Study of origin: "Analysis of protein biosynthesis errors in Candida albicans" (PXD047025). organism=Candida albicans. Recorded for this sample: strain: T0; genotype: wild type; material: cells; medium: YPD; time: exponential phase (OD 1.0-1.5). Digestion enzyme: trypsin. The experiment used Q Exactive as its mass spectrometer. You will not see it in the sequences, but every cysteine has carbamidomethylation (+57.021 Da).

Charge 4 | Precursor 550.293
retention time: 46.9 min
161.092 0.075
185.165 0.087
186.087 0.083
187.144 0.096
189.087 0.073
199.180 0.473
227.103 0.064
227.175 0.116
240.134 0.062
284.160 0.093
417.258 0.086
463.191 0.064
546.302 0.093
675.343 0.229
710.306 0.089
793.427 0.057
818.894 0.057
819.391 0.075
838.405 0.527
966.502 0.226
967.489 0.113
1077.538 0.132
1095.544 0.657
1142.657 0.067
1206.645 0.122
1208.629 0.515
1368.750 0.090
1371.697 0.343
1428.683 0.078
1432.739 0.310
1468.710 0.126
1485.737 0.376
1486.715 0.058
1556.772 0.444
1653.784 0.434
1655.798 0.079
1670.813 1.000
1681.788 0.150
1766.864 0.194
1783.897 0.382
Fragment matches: y3 +NRK = 417.258; y4 +E = 546.302; y5 +E = 675.343; y6 +Y = 838.405; y7 +K = 966.502; y8 +E = 1095.544; y9 +I = 1208.629; y10 +Y = 1371.697; y11 +N = 1485.737; y12 +A = 1556.772; y13 +N = 1670.813; y14 +I = 1783.897; b2 +LI = 227.175; y8-H2O = 1077.538; y11-NH3 = 1468.710; y13-NH3 = 1653.784; y14-NH3 = 1766.864; a2 = 199.180; int(ST-CO) = 161.092; int(NA) = 186.087; int(ST) = 189.087; int(NANY) = 463.191
Interpretation: LISTINANYIEKYEENRK
Assignment confidence: almost certain
Chemical formula: C97H156N26O32
Matched intensity: 79%
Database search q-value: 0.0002
Protein's organism: Candida albicans
Residues whose order the peaks leave open: S3-T4, N16-K18